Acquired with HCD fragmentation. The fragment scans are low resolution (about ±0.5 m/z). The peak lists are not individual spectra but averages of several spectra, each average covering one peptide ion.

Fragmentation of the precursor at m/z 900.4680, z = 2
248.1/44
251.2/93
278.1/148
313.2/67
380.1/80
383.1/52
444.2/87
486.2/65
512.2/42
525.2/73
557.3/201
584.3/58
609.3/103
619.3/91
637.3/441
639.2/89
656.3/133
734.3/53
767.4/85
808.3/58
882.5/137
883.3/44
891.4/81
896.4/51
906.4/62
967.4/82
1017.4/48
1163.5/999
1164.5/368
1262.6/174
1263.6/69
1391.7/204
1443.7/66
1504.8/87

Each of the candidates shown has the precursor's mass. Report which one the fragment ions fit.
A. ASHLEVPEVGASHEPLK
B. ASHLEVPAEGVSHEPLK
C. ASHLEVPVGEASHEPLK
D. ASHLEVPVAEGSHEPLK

ASHLEVPVAEGSHEPLK, choice D. Ion types: b and y; matched: 8 for A, 8 for B, 9 for C and 11 for D.

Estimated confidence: 0.99
Fragment ions: b3-H2O = 278.1, y4 = 486.2, a6 = 609.3, b6-H2O = 619.3, b6 = 637.3, b7 = 734.3, y7 = 767.4, precursor-H2O++ = 891.4, y8 = 896.4, y9 = 967.4, y11 = 1163.5, y11 isotope = 1164.5, y12 = 1262.6, y12 isotope = 1263.6, y13 = 1391.7, b14 = 1443.7, y14 = 1504.8